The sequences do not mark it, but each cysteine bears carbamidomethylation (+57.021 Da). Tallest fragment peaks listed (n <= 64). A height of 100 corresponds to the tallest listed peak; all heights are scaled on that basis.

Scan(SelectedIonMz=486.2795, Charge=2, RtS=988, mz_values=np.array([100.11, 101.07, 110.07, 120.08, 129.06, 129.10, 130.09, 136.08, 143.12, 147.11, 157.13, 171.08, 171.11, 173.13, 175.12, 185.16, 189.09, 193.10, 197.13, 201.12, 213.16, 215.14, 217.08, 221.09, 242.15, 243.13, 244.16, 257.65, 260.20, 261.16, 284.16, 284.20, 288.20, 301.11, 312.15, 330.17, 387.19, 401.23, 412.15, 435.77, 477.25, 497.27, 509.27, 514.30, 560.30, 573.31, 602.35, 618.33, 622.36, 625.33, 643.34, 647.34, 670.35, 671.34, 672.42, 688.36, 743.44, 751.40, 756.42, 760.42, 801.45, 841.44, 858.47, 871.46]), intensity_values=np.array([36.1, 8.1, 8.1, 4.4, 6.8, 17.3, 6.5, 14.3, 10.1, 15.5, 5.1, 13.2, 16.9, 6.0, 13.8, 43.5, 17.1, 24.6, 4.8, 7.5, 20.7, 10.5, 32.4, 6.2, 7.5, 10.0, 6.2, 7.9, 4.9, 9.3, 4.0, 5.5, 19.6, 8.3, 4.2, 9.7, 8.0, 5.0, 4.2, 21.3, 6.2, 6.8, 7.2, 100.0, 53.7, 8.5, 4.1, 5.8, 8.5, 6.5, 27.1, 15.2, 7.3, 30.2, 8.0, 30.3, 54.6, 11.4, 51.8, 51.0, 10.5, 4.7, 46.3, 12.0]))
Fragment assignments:
m/z 147.11: y1 +K
m/z 260.20: y2 +I
m/z 560.30: y5 +GDQ
m/z 688.36: y6 +Q
m/z 801.45: y7 +L
m/z 401.23: y7++
m/z 858.47: y8 +G
m/z 171.11: b2 +LG
m/z 284.20: b3 +L
m/z 129.10: y1-H2O
m/z 130.09: y1-NH3
m/z 670.35: y6-H2O
m/z 671.34: y6-NH3
m/z 841.44: y8-NH3
m/z 143.12: a2
m/z 301.11: int(QGD)
m/z 101.07: Q immonium
Likeliest peptide: LGLQGDQIK, confident, 99%
Modified residues: none | Formula: C42H74N12O14 | Monoisotopic mass: 970.5447 Da | Precursor error: -0.3 ppm | Matched intensity: 27% | Backbone bonds with an ion: 6 of 8 | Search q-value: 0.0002 | Source protein: Succinate--CoA ligase [ADP-forming] subunit beta (sucC, Q9KQB5) | Location: 167-175 | Protein's organism: Vibrio cholerae | Observed mass: 970.544 Da | Order taken from the database: G5-Q7
Probably mixed in: TDLEPEIR [z=2] - y1 175.12, b2 217.08, y2 288.20, b3 330.17, y4 514.30, y5 643.34, y6 756.42

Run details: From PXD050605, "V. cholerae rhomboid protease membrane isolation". The sample material stems from Vibrio cholerae O1 biovar El Tor str. N16961. The sample: strain: N16961; material: membrane fraction; fraction: gel band 10. The enzyme used for digestion was trypsin. The mass spectrometer used for acquisition was Orbitrap Fusion Lumos.